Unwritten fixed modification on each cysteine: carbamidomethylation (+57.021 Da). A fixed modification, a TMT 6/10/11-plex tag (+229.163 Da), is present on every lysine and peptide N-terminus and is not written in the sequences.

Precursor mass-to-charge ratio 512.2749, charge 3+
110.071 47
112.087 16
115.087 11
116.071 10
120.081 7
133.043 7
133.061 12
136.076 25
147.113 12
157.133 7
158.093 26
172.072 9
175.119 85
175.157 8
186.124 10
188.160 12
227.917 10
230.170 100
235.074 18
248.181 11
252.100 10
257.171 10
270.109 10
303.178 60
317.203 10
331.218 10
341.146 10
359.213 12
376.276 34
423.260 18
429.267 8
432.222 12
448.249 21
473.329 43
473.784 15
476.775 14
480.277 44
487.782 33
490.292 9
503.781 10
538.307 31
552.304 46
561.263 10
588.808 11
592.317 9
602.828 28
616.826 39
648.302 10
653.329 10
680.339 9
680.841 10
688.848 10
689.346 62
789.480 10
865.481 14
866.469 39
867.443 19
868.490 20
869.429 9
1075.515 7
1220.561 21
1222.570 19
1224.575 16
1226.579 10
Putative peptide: EKEEEEQR
Probability: 0.99
Molecular formula: C58[13C]8H109N15[15N]2O24
Mass error: -0.8 ppm
Explained intensity: 37%
Bonds covered: 6 of 7
Observed mass: 1533.803 Da
Peaks accounted for:
* 230.170 = tag ion
* 175.119 = y1
* 303.178 = y2
* 552.304 = b5++
* 616.826 = b6++
* 487.782 = b4++
* 158.093 = y1-NH3
* 423.260 = b3++
* 112.087 = imm. R-NH3
* 359.213 = b1
* 432.222 = y3
* 588.808 = y7++
* 561.263 = y4
* 331.218 = a1

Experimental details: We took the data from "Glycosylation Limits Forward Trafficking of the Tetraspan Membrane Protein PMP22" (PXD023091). Material from Homo sapiens was analysed. The study asks how N-glycosylation and ER quality control factors limit plasma membrane trafficking of PMP22 and its Charcot-Marie-Tooth disease variants. Myc-tagged wild type, glycosylation-deficient N41Q and unstable L16P PMP22 were expressed in HEK293 cells and co-immunoprecipitated with anti-myc beads; interacting proteins were quantified by TMT 6-plex against mock (untagged) controls. Protease: trypsin. Spectra were acquired by HCD fragmentation.